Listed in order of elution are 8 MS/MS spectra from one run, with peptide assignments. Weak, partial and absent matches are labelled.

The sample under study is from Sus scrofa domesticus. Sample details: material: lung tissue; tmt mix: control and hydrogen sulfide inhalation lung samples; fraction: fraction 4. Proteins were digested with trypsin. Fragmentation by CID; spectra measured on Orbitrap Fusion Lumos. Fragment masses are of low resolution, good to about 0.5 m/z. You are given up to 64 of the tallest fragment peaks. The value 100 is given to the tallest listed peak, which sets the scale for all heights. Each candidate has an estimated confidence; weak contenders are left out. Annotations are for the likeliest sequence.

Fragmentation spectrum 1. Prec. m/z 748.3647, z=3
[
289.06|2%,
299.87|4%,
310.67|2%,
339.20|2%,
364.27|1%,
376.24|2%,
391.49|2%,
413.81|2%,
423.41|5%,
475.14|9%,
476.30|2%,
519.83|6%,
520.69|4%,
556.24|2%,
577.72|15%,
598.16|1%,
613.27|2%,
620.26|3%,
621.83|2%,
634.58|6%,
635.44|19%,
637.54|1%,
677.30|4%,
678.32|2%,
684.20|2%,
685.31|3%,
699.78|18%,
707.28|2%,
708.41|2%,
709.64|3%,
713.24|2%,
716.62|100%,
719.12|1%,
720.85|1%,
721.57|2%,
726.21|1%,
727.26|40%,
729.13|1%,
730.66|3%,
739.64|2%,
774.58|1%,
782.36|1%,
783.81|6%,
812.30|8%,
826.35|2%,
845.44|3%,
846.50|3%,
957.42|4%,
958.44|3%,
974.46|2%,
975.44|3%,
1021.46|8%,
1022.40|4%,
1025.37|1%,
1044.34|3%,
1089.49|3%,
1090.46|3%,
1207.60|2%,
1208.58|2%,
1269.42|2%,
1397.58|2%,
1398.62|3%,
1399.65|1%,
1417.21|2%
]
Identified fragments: -
Call: no reliable match

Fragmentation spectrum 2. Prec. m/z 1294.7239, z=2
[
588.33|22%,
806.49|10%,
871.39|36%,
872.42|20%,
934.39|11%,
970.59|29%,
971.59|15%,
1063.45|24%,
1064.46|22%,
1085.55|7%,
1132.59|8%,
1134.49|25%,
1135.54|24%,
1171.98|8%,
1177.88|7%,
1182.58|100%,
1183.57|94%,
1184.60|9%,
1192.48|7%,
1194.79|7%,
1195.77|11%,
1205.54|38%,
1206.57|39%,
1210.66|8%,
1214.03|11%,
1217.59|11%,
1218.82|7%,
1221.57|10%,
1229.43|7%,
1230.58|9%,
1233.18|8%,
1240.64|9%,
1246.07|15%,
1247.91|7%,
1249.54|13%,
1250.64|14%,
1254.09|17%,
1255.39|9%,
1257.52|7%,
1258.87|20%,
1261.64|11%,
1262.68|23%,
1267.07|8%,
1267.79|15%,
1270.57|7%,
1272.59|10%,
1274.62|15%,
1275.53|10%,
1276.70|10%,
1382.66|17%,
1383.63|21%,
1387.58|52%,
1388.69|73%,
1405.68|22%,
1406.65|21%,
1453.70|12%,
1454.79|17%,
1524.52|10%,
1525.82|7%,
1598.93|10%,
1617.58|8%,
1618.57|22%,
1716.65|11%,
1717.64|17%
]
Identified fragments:
588.33: y3
871.39: y6
970.59: y7
1085.55: y8
1182.58: y9
1382.66: y11
1453.70: y12
806.49: b5
934.39: b6
1063.45: b7
1134.49: b8
1205.54: b9
1405.68: b11
1716.65: b14
1274.62: b10-H2O
1387.58: b11-H2O
1388.69: b11-NH3
872.42: y6 iso1
971.59: y7 iso1
1183.57: y9 iso1
1406.65: b11 iso1
Call: (tmt)-AIQTYQEAASLPDVPADLVK(tmt) picked at isotope +1 [very strong]

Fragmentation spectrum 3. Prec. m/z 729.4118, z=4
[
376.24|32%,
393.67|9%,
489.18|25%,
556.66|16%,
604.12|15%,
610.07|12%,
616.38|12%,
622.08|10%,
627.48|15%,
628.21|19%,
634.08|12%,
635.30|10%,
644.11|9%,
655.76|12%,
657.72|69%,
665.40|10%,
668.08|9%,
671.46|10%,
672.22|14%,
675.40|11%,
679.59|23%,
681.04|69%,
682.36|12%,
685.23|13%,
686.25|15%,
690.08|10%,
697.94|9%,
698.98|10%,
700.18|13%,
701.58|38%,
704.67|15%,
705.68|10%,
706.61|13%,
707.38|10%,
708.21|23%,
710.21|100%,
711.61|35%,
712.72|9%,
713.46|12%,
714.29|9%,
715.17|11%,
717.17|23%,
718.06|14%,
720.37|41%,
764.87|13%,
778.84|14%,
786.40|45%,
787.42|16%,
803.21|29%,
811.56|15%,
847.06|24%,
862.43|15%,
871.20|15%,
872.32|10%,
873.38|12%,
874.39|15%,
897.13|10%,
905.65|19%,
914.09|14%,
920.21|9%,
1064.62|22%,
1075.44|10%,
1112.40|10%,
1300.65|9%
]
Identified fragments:
376.24: y1
489.18: y2
786.40: y5
873.38: y6
708.21: b12++
764.87: b13++
871.20: b15++
1064.62: b20++
671.46: y4-H2O
787.42: y5 iso1
Call: (tmt)-SSSTSSQHELAALLVSAAASPSLIK(tmt) picked at isotope +1 [strong]

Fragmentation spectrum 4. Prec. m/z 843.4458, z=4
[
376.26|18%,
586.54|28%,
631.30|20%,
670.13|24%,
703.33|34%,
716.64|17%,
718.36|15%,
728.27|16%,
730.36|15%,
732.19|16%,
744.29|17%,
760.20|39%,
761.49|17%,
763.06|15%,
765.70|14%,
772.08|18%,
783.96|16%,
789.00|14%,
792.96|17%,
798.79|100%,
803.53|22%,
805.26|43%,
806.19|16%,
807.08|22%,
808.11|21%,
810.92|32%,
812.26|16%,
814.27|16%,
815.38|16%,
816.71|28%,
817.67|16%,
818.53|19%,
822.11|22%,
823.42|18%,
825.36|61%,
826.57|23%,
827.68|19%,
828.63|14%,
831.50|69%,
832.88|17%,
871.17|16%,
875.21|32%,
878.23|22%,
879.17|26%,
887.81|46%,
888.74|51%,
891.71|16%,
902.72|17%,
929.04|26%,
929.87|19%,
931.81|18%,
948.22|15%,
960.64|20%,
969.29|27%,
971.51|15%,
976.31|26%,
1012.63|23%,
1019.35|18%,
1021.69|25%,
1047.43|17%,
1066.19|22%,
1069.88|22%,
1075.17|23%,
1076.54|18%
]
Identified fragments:
376.26: y1
703.33: y4
760.20: y5
875.21: y6
976.31: y7
1047.43: y17++
1076.54: b8
831.50: b14++
887.81: b15++
969.29: b16++
728.27: b4-H2O
Call: (tmt)-TWQTAATSLSASNLIYPIFVTDGPDDK(tmt) picked at isotope +1 [strong]

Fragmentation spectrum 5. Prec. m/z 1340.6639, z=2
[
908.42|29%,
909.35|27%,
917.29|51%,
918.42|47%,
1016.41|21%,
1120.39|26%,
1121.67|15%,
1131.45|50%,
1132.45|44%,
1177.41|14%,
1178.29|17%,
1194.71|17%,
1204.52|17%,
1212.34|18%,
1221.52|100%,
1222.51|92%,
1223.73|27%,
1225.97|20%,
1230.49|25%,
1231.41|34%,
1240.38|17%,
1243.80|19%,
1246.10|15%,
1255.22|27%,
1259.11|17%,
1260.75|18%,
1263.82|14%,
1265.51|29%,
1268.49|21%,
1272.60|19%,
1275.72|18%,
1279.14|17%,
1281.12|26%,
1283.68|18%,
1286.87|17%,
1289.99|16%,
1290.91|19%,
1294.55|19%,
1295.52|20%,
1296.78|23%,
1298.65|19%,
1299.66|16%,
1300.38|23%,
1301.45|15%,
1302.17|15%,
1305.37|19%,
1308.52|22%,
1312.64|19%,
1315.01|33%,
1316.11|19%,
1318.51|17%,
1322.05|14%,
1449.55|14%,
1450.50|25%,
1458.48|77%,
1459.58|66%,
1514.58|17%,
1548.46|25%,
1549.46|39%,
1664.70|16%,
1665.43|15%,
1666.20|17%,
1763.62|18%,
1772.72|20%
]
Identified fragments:
908.42: y8
1120.39: y10
1221.52: y11
1449.55: y13
917.29: b5
1016.41: b6
1131.45: b7
1230.49: b8
1458.48: b10
1204.52: y11-NH3
1318.51: y12-H2O
1132.45: b7 iso1
1222.51: y11 iso1
1459.58: b10 iso1
Call: (tmt)-WAEWDVDVLDTPDLFSSEVAR picked at isotope +1 [moderate]

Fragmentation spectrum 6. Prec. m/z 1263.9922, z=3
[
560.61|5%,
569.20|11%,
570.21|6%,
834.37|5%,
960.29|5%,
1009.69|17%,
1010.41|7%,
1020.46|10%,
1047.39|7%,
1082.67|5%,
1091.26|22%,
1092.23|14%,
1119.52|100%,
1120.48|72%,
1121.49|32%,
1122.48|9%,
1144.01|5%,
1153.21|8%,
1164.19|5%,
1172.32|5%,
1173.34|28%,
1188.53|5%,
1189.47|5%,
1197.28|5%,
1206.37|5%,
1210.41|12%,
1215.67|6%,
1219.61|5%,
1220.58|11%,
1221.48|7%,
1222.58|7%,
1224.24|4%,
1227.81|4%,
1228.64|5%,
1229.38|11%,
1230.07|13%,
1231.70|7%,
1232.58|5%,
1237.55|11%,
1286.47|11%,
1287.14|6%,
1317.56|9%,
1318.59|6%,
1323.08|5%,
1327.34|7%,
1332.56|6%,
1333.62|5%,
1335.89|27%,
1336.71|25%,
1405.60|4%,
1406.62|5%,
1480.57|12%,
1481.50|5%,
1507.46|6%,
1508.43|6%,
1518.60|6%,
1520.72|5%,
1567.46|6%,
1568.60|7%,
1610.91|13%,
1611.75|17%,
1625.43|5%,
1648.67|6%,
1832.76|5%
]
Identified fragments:
569.20: y5
1119.52: y10
1332.56: y13
834.37: b6
1220.58: b9
1405.60: b11
1009.69: b17++
1229.38: b20++
1286.47: b22++
1335.89: b23++
1610.91: b28++
1317.56: b10-NH3
1091.26: b18++ or b8
1120.48: y10 iso1
1221.48: b9 iso1
1318.59: b10-NH3 iso1
1333.62: y13 iso1
1406.62: b11 iso1
Call: (tmt)-ATVFSVEQENALELADAYYLGGVPPDQLPPSLR picked at isotope +1 [strong]

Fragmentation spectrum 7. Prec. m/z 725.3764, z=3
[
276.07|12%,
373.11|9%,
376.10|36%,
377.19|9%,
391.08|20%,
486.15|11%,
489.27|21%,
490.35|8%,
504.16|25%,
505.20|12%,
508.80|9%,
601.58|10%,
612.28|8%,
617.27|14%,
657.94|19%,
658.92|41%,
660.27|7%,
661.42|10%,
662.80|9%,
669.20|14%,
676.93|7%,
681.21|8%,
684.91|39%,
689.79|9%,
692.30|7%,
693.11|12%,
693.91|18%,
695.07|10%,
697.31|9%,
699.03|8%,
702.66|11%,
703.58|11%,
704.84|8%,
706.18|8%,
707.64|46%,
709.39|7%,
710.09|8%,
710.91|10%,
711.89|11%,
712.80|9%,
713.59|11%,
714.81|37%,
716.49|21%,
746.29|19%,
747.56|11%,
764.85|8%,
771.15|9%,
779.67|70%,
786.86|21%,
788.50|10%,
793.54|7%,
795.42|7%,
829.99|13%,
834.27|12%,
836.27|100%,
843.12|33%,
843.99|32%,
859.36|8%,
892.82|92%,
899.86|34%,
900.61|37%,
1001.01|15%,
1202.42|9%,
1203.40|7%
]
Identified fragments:
276.07: y2
391.08: y3
504.16: y4
617.27: y5
746.29: y6
859.36: y7
1202.42: b9
601.58: b9++
714.81: b11++
779.67: b12++
836.27: b13++
892.82: b14++
373.11: y3-H2O
486.15: y4-H2O
612.28: b4-H2O
1203.40: b9 iso1
Call: (tmt)-DGLN(deam)EAWADLLELIDTR [moderate]

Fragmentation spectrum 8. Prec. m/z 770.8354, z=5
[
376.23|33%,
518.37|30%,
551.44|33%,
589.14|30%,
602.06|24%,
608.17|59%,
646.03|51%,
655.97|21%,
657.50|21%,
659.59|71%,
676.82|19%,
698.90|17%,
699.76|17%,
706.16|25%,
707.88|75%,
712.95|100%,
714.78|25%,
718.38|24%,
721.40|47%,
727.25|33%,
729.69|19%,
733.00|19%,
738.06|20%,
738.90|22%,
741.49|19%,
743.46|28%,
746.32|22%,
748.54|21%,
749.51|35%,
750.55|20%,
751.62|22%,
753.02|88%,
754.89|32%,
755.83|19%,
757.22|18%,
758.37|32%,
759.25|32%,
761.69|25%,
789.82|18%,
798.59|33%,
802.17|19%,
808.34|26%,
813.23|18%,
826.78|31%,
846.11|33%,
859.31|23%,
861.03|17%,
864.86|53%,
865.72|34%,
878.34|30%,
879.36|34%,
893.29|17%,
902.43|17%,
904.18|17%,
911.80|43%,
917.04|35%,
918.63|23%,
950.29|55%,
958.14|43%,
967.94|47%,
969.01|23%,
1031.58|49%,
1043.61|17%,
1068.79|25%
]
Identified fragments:
659.59: y7
758.37: y8
864.86: y15++
958.14: y16++
911.80: b13++
707.88: b15+++
846.11: b17+++
917.04: b19+++
1031.58: b22+++
551.44: a3 or y11++
676.82: b8++ or y17+++
741.49: b9++ or y8-NH3
Call: (tmt)-VHLSAEEK(tmt)EAVLGLWGK(tmt)VNVDEVGGEALGR picked at isotope +1 [very strong]